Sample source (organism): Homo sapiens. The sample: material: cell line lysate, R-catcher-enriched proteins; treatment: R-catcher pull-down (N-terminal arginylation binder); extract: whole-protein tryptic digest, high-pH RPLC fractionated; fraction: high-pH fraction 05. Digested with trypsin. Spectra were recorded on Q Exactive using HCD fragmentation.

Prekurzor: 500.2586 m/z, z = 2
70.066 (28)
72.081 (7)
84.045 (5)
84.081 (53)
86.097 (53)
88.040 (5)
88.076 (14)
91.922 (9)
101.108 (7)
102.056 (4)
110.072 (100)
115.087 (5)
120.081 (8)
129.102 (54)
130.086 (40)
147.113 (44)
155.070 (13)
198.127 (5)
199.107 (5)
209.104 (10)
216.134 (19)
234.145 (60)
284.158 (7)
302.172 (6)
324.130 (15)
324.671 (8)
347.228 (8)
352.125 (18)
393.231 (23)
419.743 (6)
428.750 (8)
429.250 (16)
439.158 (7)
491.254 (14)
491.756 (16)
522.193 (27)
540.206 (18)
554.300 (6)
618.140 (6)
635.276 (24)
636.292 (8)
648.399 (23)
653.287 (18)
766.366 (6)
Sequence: [Formyl]-DAHSTLLSK
Estimated confidence: highly likely
Alternative assignments: none in contention
Theoretical neutral mass: 998.5033 Da | Mass error: -0.6 ppm | Intensity explained: 83% | Taxon: Homo sapiens | Neutral mass: 998.503 Da | Order not fixed by the main ion series: none
Annotation: immonium H at 110.072, y2 at 234.145, y1-H2O at 129.102, immonium L/I at 86.097, immonium K-NH3 at 84.081, y1 at 147.113, y1-NH3 at 130.086, b5-H2O at 522.193, b6-H2O at 635.276, y6 at 648.399, y7^2 at 393.231, y2-H2O at 216.134, b3 at 352.125, b5 at 540.206, b6 at 653.287, precursor-H2O^2 isotope at 491.756, a3 at 324.130, precursor-H2O^2 at 491.254, int. AH at 209.104, y8^2 at 428.750, y3 at 347.228, immonium K at 101.108, b4 at 439.158, int. STL-H2O at 284.158, y8-H2O^2 at 419.743, int. STL at 302.172, b7 at 766.366, immonium D at 88.040